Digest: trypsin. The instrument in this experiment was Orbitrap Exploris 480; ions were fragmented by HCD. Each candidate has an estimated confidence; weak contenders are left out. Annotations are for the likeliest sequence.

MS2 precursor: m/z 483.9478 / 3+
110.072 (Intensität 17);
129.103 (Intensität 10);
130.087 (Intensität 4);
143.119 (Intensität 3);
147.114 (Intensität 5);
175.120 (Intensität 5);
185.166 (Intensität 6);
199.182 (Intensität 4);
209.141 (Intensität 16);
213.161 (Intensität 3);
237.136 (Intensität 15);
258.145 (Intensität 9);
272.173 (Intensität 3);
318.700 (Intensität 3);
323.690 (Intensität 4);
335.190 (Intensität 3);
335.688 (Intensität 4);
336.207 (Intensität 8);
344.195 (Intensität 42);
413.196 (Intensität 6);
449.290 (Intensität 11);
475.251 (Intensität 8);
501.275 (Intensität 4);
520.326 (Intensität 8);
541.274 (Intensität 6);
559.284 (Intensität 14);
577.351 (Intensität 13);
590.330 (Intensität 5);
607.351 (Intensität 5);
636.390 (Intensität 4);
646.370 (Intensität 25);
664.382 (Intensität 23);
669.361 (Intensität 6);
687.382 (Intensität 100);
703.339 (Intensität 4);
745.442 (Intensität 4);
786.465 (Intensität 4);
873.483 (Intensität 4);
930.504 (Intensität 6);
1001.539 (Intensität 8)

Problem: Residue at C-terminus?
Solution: K, lysine.

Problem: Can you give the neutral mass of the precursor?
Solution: 1448.822 Da, found by subtracting 1.00728 from the m/z and multiplying the difference by 3.

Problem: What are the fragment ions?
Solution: 147.11 [y1]; 590.33 [y5]; 687.38 [y6]; 344.20 [y6++]; 873.48 [y8]; 930.50 [y9]; 1001.54 [y10]; 501.28 [y10++]; 607.35 [y12++]; 237.14 [b2]; 336.21 [b3]; 449.29 [b4]; 520.33 [b5]; 577.35 [b6]; 664.38 [b7]; 129.10 [y1-H2O]; 130.09 [y1-NH3]; 258.15 [y2-H2O]; 335.19 [y6-H2O++]; 646.37 [b7-H2O]; 323.69 [b7-H2O++]; 745.44 [b8-H2O]; 209.14 [a2]; 636.39 [a7]; 185.17 [VI-CO internal]; 213.16 [VI internal]; 541.27 [PARSE internal]; 110.07 [immonium H]

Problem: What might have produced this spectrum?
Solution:
#1 HVVIAGSVPARSEK [firm]

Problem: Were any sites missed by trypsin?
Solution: Missed after R11; count 1.

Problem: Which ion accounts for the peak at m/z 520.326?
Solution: The peak at m/z 520.326 comes from b5, that is, the first 5 residues (HVVIA), charge 1+.

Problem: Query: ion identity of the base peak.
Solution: The ion at m/z 687.382 is y6, corresponding to the last 6 residues (PARSEK), charge 1+.

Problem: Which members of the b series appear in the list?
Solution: b2, b3, b4, b5, b6 and b7.